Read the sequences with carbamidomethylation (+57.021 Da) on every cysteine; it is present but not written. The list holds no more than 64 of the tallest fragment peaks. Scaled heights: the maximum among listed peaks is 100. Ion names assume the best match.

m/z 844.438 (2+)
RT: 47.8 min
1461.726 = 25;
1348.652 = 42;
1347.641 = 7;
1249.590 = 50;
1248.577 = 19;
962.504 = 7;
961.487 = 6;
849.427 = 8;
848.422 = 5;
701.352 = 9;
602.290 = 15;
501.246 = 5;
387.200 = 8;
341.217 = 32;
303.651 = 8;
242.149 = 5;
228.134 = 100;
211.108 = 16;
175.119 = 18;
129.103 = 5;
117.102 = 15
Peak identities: 175.119: y1 | 387.200: y3 | 501.246: y4 | 602.290: y5 | 701.352: y6 | 848.422: y7 | 1248.577: y11 | 1347.641: y12 | 228.134: b2 | 341.217: b3 | 211.108: b2-17 | 242.149: int. QI
Putative peptide: VQIVGDDLFVTNPDR
How sure: high
Mods: none
Share of listed intensity explained: 59%
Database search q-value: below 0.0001

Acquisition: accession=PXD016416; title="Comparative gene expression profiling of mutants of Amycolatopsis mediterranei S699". Species: Amycolatopsis mediterranei S699. Experimental condition: material: cells. The peptides result from digestion with trypsin. Instrument for these spectra: Q Exactive.